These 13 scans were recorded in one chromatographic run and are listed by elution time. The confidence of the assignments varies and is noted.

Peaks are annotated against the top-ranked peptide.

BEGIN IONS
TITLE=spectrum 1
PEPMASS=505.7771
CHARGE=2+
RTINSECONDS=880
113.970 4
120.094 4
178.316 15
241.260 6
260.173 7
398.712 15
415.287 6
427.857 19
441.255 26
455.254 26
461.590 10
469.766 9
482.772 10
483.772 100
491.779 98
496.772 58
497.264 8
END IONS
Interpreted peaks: -
Likeliest peptide: no confident match

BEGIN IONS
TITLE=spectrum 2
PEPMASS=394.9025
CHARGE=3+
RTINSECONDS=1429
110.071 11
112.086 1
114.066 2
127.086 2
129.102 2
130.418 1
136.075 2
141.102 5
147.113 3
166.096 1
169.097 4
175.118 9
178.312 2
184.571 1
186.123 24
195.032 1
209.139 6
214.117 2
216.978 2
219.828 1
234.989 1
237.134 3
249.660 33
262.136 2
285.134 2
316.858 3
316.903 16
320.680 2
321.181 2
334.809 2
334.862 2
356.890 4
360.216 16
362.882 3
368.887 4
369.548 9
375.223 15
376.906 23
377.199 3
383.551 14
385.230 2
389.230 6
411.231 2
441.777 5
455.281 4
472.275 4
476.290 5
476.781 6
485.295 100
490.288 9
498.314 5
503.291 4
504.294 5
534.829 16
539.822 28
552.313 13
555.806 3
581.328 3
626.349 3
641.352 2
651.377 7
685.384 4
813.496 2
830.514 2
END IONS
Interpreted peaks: -
Likeliest peptide: no peptide assigned

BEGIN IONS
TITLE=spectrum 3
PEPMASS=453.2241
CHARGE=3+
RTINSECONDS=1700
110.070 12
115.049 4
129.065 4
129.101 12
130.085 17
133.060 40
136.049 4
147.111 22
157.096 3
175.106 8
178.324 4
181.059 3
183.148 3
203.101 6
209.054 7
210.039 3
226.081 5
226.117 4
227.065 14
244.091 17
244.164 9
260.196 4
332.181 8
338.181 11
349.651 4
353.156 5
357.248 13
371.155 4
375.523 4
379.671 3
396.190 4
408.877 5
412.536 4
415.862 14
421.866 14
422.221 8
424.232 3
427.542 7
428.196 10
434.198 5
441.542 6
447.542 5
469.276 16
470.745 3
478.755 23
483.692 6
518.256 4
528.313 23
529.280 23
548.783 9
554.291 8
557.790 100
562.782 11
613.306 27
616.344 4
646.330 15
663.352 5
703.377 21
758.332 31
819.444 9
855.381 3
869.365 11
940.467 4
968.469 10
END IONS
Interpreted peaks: -
Likeliest peptide: no peptide assigned

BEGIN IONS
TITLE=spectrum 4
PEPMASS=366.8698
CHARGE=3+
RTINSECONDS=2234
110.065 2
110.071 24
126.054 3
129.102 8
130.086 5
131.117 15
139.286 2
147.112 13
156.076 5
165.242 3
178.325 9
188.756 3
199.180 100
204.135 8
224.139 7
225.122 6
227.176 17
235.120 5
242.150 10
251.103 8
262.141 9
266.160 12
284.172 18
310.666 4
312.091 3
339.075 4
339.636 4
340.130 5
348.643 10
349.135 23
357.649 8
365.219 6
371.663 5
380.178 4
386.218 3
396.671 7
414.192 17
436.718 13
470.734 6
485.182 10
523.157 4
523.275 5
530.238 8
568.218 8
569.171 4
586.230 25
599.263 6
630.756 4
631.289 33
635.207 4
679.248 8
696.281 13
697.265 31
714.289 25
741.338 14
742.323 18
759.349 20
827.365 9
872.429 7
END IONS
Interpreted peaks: -
Likeliest peptide: no reliable match

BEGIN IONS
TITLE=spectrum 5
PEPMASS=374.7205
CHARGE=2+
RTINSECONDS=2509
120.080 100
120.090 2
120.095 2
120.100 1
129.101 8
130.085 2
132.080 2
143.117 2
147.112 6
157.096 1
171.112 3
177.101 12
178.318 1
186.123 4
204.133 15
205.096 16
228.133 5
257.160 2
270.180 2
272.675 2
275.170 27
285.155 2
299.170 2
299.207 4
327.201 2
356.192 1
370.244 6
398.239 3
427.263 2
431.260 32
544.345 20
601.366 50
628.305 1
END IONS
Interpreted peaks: 120.080 = immonium F | 129.101 = y1-H2O | 130.085 = y1-NH3 | 143.117 = GL-CO internal | 147.112 = y1 | 157.096 = GV internal | 171.112 = GL internal | 177.101 = a2 | 186.123 = y2-H2O | 204.133 = y2 | 205.096 = b2 | 228.133 = GLG internal | 257.160 = y3-H2O | 270.180 = LGV internal | 272.675 = y6 2+ | 275.170 = y3 | 285.155 = GVAG internal | 327.201 = GLGV internal | 431.260 = y5 | 544.345 = y6 | 601.366 = y7
Likeliest peptide: FGLGVAGK
Probability: 95%
Error: -2.0 ppm
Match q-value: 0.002

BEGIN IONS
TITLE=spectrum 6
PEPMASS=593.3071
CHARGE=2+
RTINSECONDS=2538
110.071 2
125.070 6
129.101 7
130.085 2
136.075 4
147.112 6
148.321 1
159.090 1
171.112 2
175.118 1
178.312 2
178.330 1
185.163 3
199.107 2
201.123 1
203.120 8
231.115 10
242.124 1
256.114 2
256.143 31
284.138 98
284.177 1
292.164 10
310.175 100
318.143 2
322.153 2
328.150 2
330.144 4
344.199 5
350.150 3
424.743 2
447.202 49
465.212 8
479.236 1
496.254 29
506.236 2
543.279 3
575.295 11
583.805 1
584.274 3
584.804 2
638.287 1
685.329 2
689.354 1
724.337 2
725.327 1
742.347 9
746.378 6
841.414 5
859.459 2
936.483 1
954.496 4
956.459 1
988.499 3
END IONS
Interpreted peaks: -
Likeliest peptide: unassigned

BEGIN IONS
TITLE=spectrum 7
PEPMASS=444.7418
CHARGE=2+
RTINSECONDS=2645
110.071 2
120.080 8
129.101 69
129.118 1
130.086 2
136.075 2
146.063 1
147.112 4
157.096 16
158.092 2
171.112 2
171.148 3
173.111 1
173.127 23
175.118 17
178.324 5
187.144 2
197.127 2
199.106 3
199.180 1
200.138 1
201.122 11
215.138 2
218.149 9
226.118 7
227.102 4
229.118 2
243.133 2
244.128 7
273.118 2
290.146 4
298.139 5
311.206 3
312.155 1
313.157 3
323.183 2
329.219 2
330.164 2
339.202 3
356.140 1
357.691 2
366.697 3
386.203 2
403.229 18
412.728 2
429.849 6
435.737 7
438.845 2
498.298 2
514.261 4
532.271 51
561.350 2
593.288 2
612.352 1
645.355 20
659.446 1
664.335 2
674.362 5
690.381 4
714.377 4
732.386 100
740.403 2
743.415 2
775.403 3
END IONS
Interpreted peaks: 129.101 = a2 | 157.096 = b2 | 158.092 = y1-NH3 | 173.127 = SL-CO internal | 175.118 = y1 | 201.122 = SL internal | 215.138 = LE-CO internal | 226.118 = b3-H2O | 229.118 = LD internal | 243.133 = LE internal | 244.128 = b3 | 273.118 = y2-NH3 | 290.146 = y2 | 312.155 = SLE-H2O internal | 323.183 = y5 2+ | 330.164 = SLE internal | 339.202 = b4-H2O | 357.691 = y6-H2O 2+ | 366.697 = y6 2+ | 386.203 = y3-NH3 | 403.229 = y3 | 435.737 = precursor-H2O 2+ | 514.261 = y4-H2O | 532.271 = y4 | 645.355 = y5 | 732.386 = y6
Likeliest peptide: GVSLELDR
Probability: 95%
Error: -2.5 ppm
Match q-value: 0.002

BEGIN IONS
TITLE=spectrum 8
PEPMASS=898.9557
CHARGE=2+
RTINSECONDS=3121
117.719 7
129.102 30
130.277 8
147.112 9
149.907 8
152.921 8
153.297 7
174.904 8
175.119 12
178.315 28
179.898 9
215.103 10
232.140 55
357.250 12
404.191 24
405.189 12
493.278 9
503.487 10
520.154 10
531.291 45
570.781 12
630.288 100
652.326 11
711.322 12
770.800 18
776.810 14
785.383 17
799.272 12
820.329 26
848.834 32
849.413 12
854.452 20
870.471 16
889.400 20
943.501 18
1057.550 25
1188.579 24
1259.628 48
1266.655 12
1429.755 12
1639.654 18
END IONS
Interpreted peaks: 129.102 = a2 | 175.119 = y1 | 531.291 = y5 | 849.413 = y18 2+ | 943.501 = y10 | 1057.550 = y11 | 1188.579 = y12 | 1259.628 = y13 | 1266.655 = b14 | 1429.755 = y15
Likeliest peptide: VGPNGLAMNGANGLPATSR
Probability: 90%
Error: -1.7 ppm
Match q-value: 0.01

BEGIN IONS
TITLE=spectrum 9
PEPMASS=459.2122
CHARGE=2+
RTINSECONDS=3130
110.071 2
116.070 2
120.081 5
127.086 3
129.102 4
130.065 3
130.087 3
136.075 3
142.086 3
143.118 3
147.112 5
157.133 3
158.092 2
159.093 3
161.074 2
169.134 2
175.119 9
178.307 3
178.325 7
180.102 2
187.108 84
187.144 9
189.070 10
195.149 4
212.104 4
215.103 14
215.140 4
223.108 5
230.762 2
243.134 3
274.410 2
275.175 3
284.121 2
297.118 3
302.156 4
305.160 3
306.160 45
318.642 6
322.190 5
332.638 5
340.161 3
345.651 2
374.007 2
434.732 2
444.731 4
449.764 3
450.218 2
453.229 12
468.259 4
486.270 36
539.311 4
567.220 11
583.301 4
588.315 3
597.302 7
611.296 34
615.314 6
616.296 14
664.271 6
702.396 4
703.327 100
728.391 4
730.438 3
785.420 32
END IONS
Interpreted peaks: 120.081 = immonium F | 136.075 = immonium Y | 158.092 = y1-NH3 | 175.119 = y1 | 187.108 = a2 | 215.103 = b2 | 284.121 = b3-H2O | 305.160 = y2-NH3 | 322.190 = y2 | 453.229 = y3 | 616.296 = y4 | 703.327 = y5
Likeliest peptide: DVSYMFR
Probability: 85%
Error: -1.6 ppm
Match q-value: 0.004

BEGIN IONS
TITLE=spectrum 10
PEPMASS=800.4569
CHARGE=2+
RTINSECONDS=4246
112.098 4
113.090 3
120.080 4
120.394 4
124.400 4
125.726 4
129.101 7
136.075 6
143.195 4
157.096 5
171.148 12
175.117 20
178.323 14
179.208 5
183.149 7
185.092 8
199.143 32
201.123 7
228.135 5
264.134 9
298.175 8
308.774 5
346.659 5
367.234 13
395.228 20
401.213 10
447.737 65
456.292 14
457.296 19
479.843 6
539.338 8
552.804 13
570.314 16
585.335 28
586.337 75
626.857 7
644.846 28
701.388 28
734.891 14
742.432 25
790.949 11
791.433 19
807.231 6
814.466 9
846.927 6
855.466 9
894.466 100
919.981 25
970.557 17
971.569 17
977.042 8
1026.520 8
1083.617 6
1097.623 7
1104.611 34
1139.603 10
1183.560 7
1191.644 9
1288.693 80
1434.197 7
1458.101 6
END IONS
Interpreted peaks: 157.096 = PS-CO internal | 171.148 = a2 | 175.117 = y1 | 185.092 = PS internal | 199.143 = b2 | 298.175 = LPS internal | 395.228 = LPSP internal | 401.213 = y3 | 447.737 = y8 2+ | 552.804 = y10 2+ | 644.846 = y12 2+ | 701.388 = y13 2+ | 894.466 = y8 | 1104.611 = y10 | 1191.644 = y11 | 1288.693 = y12
Likeliest peptide: VVLPSPIPPEGIPER
Probability: 95%
Error: -2.5 ppm
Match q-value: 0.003

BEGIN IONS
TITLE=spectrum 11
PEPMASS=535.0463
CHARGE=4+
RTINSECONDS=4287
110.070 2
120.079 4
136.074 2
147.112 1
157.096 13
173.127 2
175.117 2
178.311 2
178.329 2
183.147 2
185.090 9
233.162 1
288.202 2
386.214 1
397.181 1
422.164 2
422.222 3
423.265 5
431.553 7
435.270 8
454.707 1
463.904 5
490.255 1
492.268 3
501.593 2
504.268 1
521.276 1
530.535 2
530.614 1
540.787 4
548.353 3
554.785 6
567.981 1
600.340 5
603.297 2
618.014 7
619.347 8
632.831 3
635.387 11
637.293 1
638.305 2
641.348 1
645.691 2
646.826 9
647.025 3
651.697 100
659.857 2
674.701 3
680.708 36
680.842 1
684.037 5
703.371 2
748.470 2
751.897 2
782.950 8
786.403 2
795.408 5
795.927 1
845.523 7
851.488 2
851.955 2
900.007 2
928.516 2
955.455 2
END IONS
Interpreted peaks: -
Likeliest peptide: unassigned

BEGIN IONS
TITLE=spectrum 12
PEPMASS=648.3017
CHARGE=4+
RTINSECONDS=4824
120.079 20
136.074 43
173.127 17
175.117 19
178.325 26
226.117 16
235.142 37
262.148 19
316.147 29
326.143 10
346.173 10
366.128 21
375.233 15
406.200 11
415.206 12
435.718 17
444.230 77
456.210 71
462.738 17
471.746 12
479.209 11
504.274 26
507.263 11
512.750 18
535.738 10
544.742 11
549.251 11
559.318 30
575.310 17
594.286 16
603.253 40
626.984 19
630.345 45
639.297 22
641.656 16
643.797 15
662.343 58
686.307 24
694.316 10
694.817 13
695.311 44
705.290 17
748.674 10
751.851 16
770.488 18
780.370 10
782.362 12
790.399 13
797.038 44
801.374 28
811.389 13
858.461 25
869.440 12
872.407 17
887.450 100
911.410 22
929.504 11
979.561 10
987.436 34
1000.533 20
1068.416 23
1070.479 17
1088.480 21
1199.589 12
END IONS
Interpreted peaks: -
Likeliest peptide: no peptide assigned

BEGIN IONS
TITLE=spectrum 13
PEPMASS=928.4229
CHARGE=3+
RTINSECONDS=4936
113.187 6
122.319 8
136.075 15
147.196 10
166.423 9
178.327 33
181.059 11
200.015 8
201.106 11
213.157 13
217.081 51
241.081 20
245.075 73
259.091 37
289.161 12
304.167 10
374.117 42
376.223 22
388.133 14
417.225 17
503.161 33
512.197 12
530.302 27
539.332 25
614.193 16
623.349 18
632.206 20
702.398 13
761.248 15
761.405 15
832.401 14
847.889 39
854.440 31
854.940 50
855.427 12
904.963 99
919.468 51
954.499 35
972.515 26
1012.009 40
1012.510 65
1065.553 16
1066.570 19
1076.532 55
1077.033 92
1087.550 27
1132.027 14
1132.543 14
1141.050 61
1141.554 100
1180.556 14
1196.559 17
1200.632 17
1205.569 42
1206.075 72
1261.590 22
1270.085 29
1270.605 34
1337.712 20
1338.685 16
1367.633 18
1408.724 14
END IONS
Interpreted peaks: 289.161 = y3 | 503.161 = EEED internal | 614.193 = b5-NH3 | 854.940 = y16 2+ | 1012.510 = y19 2+ | 1077.033 = y20 2+ | 1132.543 = y21-H2O 2+ | 1141.554 = y21 2+ | 1206.075 = y22 2+ | 1261.590 = y23-H2O 2+ | 1270.605 = y23 2+ | 1338.685 = y12
Likeliest peptide: NEEEEEDVTGELAHLDQSNIIEGGR
Probability: 90%
Error: -2.2 ppm
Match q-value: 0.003
Protein: RHTO0S03e12398g1_1 (RHTO0S_03e12398g, A0A061ATJ2)
Residues: 70-94

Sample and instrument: Organisms in this study: Yarrowia lipolytica and Rhodotorula toruloides. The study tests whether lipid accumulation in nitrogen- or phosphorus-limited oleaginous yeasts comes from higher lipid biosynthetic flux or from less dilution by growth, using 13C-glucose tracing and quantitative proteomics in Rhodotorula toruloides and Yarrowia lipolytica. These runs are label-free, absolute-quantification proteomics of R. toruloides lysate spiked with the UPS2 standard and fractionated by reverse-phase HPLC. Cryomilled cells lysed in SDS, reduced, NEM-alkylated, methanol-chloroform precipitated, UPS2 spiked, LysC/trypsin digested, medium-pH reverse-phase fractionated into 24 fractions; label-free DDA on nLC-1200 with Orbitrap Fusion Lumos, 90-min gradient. Protease: trypsin. The fragments were produced by HCD.